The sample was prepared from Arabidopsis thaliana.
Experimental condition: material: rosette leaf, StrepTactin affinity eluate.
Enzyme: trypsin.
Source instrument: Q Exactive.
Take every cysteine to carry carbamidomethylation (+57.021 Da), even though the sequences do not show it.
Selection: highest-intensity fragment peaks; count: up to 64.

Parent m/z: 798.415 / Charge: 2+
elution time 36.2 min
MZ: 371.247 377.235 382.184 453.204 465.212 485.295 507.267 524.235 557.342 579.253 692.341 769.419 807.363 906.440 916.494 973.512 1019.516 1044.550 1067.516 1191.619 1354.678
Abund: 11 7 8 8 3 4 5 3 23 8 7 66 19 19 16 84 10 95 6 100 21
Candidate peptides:
  VAAYFAGFPDSVPVR: 0.99
Mods: none
Intensity explained: 77%
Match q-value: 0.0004
Precursor neutral mass: 1594.815 Da
Fragment ions:
m/z 1191.619: y11
m/z 1044.550: y10
m/z 973.512: y9
m/z 769.419: y7
m/z 557.342: y5
m/z 1354.678: y12
m/z 916.494: y8